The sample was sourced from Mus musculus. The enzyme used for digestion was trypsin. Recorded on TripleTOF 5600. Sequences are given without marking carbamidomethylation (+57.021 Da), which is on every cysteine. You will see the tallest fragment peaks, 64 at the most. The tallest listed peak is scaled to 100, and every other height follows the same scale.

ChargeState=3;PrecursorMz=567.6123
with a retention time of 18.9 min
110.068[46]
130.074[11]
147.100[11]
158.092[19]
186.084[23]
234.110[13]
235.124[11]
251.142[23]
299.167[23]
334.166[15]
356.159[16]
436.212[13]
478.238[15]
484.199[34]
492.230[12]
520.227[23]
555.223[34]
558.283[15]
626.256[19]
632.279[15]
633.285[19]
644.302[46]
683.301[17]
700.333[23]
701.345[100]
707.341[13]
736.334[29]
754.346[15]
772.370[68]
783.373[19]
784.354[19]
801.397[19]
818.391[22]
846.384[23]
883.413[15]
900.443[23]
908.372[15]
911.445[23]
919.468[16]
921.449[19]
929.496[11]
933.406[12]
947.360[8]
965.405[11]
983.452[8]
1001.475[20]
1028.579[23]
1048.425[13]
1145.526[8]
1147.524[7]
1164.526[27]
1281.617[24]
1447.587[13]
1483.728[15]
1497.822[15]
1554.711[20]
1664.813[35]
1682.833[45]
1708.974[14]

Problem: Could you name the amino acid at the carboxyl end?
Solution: Lysine, symbol K.

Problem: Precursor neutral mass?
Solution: 1699.815 Da = 3 × (m/z − 1.00728).

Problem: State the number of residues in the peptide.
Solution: Length: 16 residues.

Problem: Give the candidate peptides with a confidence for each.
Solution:
  NAIHTYTQAGSHMAAK (99%)

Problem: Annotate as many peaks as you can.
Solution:
- y7, 701.35
- y8, 772.37
- immonium H, 110.07
- y6, 644.30
- y11, 1164.53
- b12, 1281.62
- b2, 186.08
- b3, 299.17
- y9, 900.44
- b8-18, 911.45
- b6, 700.33
- b15, 1554.71
- y10, 1001.48
- y12^2, 633.29
- b7-17, 784.35
- a2, 158.09
- b7-18, 783.37
- b7, 801.40
- b6-17, 683.30
- y8-18, 754.35
- y9-17, 883.41
- b9-17^2, 492.23
- b9-17, 983.45
- y11-17, 1147.52